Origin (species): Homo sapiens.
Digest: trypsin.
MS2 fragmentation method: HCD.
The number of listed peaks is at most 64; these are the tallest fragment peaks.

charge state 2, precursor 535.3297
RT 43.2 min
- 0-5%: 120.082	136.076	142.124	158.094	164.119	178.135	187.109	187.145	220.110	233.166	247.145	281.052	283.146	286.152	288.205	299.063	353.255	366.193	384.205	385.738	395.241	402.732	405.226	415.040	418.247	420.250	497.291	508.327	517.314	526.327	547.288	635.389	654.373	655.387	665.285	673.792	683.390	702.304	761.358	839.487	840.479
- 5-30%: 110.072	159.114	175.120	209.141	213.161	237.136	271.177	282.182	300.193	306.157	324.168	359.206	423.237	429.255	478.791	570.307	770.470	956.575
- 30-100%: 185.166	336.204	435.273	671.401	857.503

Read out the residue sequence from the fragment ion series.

Neutral precursor mass: 1068.645 Da, from m/z 535.3297 at charge 2+.

y ions read from the C-terminal end; the starting point is water plus a proton (19.018):
y1 175.120: +156.102 = R
y2 288.205: +113.085 = L/I
y3 435.273: +147.068 = F
y5 671.401: +236.128 = a mass that would fit H + V
y6 770.470: +99.069 = V
y7 857.503: +87.033 = S
y8 956.575: +99.072 = V
Interval from the last y ion to the full peptide (MH+): 113.08 = L/I

The b series goes from the N-terminus, and its starting value is a proton (1.007):
b2 213.161: +212.154 = a mass that would fit L/I + V
b3 300.193: +87.032 = S
b(n) 635.389: +335.196 = a gap of unknown composition
Delta (MH+ - H2O - last b): 416.25 = a gap of unknown composition

Combined: LVSV[236.128 Da]FLR. These steps give only the mass of each gap. Any L could be I.

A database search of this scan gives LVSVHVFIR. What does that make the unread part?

236.128 Da is HV, whose residues add up to 236.127.
Calculated mass 1068.644 Da; observed 1068.645 Da.

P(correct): 99%
Peak labels:
imm H	110.072
imm F	120.082
y1-NH3	158.094
int(VS-CO)	159.114
y1	175.120
a2	185.166
int(VS)	187.109
int(VH-CO)	209.141
b2	213.161
int(VH)	237.136
int(VF)	247.145
y2-NH3	271.177
b3-H2O	282.182
y2	288.205
b3	300.193
int(SVH-H2O)	306.157
int(SVH)	324.168
y5++	336.204
int(HVF)	384.205
y6++	385.738
y3-NH3	418.247
y7-H2O++	420.250
int(VSVH)	423.237
y7++	429.255
y3	435.273
y8++	478.791
int(HVFI)	497.291
y4-NH3	517.314
p-H2O++	526.327
b6	635.389
y5-NH3	654.373
y5	671.401
y6	770.470
y7-H2O	839.487
y7-NH3	840.479
y7	857.503
y8	956.575